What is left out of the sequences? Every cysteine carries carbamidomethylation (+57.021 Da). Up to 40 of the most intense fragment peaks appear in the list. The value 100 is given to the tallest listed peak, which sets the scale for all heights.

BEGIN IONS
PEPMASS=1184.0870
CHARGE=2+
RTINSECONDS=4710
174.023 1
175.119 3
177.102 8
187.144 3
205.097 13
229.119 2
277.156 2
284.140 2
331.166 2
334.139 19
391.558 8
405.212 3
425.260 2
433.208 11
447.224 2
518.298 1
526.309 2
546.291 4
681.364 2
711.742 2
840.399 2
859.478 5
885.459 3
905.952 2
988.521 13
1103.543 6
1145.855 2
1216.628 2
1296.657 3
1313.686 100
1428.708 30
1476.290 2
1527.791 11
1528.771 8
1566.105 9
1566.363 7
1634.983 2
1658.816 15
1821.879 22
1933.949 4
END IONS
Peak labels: 175.119 -> y1, 177.102 -> a2, 205.097 -> b2, 229.119 -> int. EV, 277.156 -> int. LY, 334.139 -> b3, 405.212 -> a4, 425.260 -> y3, 433.208 -> b4, 518.298 -> a5, 526.309 -> y4, 546.291 -> b5, 840.399 -> b7, 859.478 -> y7, 988.521 -> y8, 1103.543 -> y9, 1216.628 -> y10, 1296.657 -> y11-NH3, 1313.686 -> y11, 1428.708 -> y12, 1527.791 -> y13, 1658.816 -> y14, 1821.879 -> y15
Peptide call: GFEVLYMVDPIDEYAVTHLR
P(correct): 99%
Formula: C109H163N25O32S
Error: -0.9 ppm
Intensity explained: 82%
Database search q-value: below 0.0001
Residues the ladder does not order: G1-F2, Y14-V16, H18-L19

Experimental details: Sampled organism(s): Schistosoma mansoni. Conditions of this sample: material: esophageal fragment; time: adult, 45 days after mouse infection. The proteins had been digested by trypsin.